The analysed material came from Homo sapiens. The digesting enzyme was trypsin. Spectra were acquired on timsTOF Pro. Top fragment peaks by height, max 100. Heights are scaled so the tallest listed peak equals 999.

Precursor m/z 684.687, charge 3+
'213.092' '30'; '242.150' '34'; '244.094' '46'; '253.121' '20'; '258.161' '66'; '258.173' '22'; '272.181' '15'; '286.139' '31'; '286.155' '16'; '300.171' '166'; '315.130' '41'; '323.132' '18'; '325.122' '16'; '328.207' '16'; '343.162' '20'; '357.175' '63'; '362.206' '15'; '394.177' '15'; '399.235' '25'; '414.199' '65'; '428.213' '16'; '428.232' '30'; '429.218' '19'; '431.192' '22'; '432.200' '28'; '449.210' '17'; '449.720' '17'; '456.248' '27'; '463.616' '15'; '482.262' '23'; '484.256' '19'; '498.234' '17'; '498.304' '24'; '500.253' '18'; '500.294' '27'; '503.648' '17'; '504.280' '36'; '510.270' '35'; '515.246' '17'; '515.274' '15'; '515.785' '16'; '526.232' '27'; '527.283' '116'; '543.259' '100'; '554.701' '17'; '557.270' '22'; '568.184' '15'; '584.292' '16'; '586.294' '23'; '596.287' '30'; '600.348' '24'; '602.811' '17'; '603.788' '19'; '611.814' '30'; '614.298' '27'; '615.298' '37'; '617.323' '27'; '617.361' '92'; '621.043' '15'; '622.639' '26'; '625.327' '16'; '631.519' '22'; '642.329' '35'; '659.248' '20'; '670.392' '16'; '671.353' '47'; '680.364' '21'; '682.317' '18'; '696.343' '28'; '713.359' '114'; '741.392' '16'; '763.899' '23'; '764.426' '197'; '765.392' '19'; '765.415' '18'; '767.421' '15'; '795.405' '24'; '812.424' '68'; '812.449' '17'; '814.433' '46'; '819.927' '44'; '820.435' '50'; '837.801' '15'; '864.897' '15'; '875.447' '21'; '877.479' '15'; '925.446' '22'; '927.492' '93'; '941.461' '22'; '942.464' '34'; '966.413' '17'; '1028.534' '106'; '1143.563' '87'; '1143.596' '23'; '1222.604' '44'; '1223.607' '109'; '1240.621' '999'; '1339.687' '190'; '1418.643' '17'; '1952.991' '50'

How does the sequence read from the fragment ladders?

With a charge of 3+, the precursor at m/z 684.687 amounts to 2051.039 Da as a neutral molecule.

The y-ion series, read from the C-terminus, with a start of 19.018 (water plus a proton):
y(n) 504.280: +485.262 = a gap, not read here
y(n) 617.361: +113.081 = L/I
y(n) 764.426: +147.065 = F
y(n) 927.492: +163.066 = Y
y(n) 1028.534: +101.042 = T
y(n) 1143.563: +115.029 = D
y(n) 1240.621: +97.058 = P
y(n) 1339.687: +99.066 = V
y(n) 1952.991: +613.304 = a gap, not read here
Beyond the last y ion, up to the whole peptide (MH+): 99.06 = V

b series, read from the N-terminus, beginning at a proton (1.007):
b(n) 286.139: +285.132 = possibly E + R, or V + W
b(n) 414.199: +128.060 = Q
b(n) 527.283: +113.084 = L/I
b(n) 713.359: +186.076 = W
b(n) 812.424: +99.065 = V

Joining the ladders at b 286.139 and y 1952.991: 186.08 = possibly W, or A + D, or E + G

Result: V{186.08}QLWVPDTYFL{485.262}, incomplete where a mass is shown. L = Leu or Ile.

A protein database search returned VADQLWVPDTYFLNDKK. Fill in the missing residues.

The gap of 186.08 is AD, calculated 186.064.
The gap of 485.262 is NDKK, calculated 485.260.
Peptide mass: 2051.036 Da (calculated).

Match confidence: firm, 99%
Annotated peaks: internal QL = 242.150; internal DQ = 244.094; internal WV-CO = 258.161; b3 = 286.139; internal WV = 286.155; internal LW = 300.171; internal ADQ = 315.130; internal LND = 343.162; internal DQL = 357.175; internal LWV = 399.235; b4 = 414.199; internal ADQL = 428.213; internal WVPD = 498.234; y4 = 504.280; b5 = 527.283; internal DQLW = 543.259; y10-H2O++ = 611.814; y5 = 617.361; b6-NH3 = 696.343; b6 = 713.359; y6 = 764.426; b7-NH3 = 795.405; b7 = 812.424; y13++ = 819.927; y13++ 13C = 820.435; y14-NH3++ = 875.447; y7 = 927.492; y15++ = 941.461; y8 = 1028.534; y9 = 1143.563; y10-H2O = 1222.604; y10-NH3 = 1223.607; y10 = 1240.621; y11 = 1339.687; b12-NH3 = 1418.643; y16 = 1952.991